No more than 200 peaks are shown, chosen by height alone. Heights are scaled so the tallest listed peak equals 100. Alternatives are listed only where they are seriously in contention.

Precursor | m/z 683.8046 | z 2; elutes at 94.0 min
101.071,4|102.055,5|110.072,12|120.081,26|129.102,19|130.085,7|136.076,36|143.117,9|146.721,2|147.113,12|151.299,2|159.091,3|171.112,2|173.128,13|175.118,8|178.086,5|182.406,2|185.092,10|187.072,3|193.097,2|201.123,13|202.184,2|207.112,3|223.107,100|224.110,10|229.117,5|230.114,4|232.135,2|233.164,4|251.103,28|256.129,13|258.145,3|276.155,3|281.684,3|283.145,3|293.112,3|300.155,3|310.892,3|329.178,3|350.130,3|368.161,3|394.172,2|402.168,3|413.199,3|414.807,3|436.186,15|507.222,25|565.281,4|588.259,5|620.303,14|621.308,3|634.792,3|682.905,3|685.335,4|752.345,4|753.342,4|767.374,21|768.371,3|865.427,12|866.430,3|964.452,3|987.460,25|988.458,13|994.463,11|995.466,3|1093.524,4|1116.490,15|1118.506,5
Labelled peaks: 147.113: y1 +K, 276.155: y2 +E, 436.186: y3 +C(+57.02), 507.222: y4 +A, 620.303: y5 +L, 767.374: y6 +F, 987.460: y8 +GY, 1116.490: y9 +E, 251.103: b2 +SY, 129.102: y1-H2O, 130.085: y1-NH3, 258.145: y2-H2O, 223.107: a2, 187.072: EG internal, 293.112: YE internal, 368.161: GYF internal, 102.055: imm E, 120.081: imm F, 136.076: imm Y, 224.110: a2 13C, 621.308: y5 13C, 768.371: y6 13C, 988.458: y8 13C
Ranked matches: {"SYEGYFLAC(+57.02)EK": 0.99}
Mods: carbamidomethylation on C9
Calculated monoisotopic mass: 1365.5911 Da
Explained intensity: 64%
Protein's organism: Homo sapiens
Residues whose order the peaks leave open: S1-Y2, G4-Y5

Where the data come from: Derived from Homo sapiens. Experimental condition: material: peripheral blood mononuclear cell nuclear extract; treatment: none (nuclear proteome); extract: nuclear extract, FASP digest; method: label-free, SAX fractionation; fraction: SAX pH 4. MS2 fragmentation method: HCD.